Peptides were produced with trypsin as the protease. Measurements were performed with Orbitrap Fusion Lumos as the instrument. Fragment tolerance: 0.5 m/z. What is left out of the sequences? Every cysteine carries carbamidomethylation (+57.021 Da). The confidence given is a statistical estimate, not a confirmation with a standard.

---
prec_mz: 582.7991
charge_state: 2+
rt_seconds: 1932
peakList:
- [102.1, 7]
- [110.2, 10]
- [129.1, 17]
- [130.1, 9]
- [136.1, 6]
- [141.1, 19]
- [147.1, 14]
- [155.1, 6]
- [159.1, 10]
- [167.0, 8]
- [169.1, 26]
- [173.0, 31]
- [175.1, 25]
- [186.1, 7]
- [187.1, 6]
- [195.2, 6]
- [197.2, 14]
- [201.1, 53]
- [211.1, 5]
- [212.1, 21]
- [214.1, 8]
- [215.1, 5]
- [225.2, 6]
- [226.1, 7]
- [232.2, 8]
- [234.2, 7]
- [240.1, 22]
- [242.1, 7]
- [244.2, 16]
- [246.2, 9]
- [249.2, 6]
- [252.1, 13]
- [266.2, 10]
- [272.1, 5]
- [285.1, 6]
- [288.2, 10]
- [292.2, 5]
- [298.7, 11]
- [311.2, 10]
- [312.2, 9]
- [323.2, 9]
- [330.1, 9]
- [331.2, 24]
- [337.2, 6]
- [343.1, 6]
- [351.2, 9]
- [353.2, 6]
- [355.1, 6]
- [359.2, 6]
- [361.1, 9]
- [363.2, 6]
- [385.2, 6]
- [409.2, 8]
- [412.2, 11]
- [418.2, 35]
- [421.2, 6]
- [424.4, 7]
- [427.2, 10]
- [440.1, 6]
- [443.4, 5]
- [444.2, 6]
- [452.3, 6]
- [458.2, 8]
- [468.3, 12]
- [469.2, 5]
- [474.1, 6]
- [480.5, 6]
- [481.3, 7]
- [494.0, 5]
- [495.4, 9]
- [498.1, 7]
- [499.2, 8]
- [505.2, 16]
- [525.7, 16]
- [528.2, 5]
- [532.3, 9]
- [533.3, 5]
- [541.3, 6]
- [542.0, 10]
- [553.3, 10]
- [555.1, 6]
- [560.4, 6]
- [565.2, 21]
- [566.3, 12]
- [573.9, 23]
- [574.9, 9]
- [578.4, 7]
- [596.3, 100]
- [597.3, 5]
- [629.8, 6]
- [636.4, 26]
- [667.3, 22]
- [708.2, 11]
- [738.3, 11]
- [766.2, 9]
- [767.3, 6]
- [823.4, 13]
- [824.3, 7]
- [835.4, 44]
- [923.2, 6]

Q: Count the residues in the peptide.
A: It has 12 residues.

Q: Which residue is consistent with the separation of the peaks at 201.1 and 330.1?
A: The spacing of 129.0 matches glutamate (E), whose residue mass is 129.0.

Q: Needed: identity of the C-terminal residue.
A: Residue: lysine (K).

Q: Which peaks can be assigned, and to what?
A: y1 = 147.1, y2 = 234.2, y3 = 331.2, y5 = 499.2, y6 = 596.3, y6²⁺ = 298.7, y7 = 667.3, y8 = 738.3, y9 = 835.4, y9²⁺ = 418.2, b2 = 201.1, b3 = 330.1, b4 = 427.2, y1-H2O = 129.1, y4-NH3 = 385.2, y5-H2O = 481.3, a2 = 173.0, a6 = 541.3, b4-H2O or y9-H2O²⁺ = 409.2, p-H2O²⁺ = 573.9, y6 isotope = 597.3

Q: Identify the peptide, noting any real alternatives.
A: AEEPAAPPAPSK
Conf.: very high
Alternative assignments: none

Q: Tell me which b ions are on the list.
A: b2, b3 and b4.

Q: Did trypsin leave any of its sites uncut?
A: The peptide contains none.

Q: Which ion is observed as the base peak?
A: Ion: y6. m/z: 596.3. Corresponds to the last 6 residues (PPAPSK), charge 1+.

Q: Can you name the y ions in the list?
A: y1, y2, y3, y5, y6, y7, y8 and y9.